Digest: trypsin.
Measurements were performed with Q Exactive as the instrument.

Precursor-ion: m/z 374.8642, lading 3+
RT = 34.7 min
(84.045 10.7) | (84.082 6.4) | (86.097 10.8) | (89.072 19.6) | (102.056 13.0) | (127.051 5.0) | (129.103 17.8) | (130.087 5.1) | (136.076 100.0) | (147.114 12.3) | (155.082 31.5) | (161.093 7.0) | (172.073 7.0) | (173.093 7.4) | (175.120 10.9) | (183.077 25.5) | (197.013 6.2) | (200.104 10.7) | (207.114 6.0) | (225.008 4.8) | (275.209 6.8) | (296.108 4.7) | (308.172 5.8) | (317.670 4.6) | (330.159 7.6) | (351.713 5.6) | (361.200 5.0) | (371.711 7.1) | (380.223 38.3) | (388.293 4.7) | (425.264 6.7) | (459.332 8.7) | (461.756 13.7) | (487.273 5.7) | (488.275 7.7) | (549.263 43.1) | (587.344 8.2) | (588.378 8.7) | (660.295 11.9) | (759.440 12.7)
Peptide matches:
* EAYGNEALKK, 0.99
Mods: none; Calculated monoisotopic mass: 1121.5717 Da; Share of listed intensity explained: 61%; Measured neutral mass: 1121.571 Da
Marked peaks:
  136.076 imm. Y
  380.223 y7 2+
  183.077 b2-H2O
  129.103 y1-H2O
  461.756 y8 2+
  102.056 a1
  759.440 y7
  147.114 y1
  86.097 imm. L/I
  84.045 imm. E-H2O
  459.332 y4
  588.378 y5
  173.093 a2
  371.711 y7-NH3 2+
  172.073 internal GN
  275.209 y2
  84.082 imm. K-NH3
  308.172 y8 3+
  351.713 y6 2+
  130.087 y1-NH3
  388.293 y3